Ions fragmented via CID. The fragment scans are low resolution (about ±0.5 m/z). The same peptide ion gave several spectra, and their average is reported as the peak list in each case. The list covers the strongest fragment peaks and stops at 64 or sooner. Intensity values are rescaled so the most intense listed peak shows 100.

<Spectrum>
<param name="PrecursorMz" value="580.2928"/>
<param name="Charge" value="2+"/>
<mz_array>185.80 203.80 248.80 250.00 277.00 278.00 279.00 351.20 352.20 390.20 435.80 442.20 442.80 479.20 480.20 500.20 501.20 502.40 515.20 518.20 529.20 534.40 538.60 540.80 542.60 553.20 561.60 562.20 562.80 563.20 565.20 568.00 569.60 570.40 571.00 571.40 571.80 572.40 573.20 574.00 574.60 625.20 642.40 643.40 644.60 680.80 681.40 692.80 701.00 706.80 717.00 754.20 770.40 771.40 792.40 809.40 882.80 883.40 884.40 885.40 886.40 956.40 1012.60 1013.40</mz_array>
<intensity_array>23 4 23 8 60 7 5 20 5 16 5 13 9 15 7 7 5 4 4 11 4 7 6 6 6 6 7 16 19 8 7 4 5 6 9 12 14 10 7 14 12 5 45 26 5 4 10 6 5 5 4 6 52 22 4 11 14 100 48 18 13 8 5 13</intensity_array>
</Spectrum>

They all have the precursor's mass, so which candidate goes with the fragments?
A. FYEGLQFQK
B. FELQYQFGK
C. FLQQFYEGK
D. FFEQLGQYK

Best fit: B
Totals of matched b and y ions: 3 for A, 15 for B, 7 for C and 2 for D.

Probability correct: 0.99
Marked peaks:
  277.00 b2
  351.20 y3
  352.20 y3 iso1
  390.20 b3
  442.20 y7^2
  479.20 y4
  500.20 b4-H2O
  518.20 b4
  571.40 precursor-H2O^2
  625.20 y5-NH3
  642.40 y5
  681.40 b5
  770.40 y6
  771.40 y6 iso1
  792.40 b6-NH3
  809.40 b6
  883.40 y7
  884.40 y7 iso1
  956.40 b7
  1012.60 y8
  1013.40 b8